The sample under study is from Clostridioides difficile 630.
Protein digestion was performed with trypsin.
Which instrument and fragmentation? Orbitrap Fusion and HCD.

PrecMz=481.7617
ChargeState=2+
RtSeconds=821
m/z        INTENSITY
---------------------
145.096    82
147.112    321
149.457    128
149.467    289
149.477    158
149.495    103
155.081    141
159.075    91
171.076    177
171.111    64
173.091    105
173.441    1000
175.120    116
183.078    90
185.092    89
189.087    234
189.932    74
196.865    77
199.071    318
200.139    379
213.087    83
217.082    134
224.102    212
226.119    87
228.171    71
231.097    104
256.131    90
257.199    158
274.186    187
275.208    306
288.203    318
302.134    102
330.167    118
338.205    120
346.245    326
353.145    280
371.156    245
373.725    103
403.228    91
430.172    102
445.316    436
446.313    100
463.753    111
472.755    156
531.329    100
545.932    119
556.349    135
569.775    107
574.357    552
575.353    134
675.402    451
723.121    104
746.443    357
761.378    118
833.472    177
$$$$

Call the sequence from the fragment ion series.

The neutral mass of the precursor (m/z 481.7617, 2+) is 961.509 Da.

Reading the y ions from the C-terminus, with water plus a proton (19.018) as the start:
y1 147.112: +128.094 = K
y2 275.208: +128.096 = K
y3 346.245: +71.037 = A
y4 445.316: +99.071 = V
y5 574.357: +129.041 = E
y6 675.402: +101.045 = T
y7 746.443: +71.041 = A
y8 833.472: +87.029 = S
From the last y ion to the whole peptide (MH+): 129.04 = E

Assigned peptide ESATEVAKK, theoretical mass 961.508 Da.

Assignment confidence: near certain, 99%
Peak annotations: 145.096 AT-CO internal; 147.112 y1; 155.081 AT-H2O internal; 159.075 SA internal; 171.111 VA internal; 173.091 AT internal; 189.087 a2; 199.071 b2-H2O; 200.139 AK internal; 213.087 TE-H2O internal; 217.082 b2; 231.097 TE internal; 257.199 y2-H2O; 275.208 y2; 302.134 ATE internal; 330.167 TEV internal; 338.205 y6++; 346.245 y3; 371.156 b4-H2O; 373.725 y7++; 445.316 y4; 472.755 p-H2O++; 556.349 y5-H2O; 574.357 y5; 675.402 y6; 746.443 y7; 833.472 y8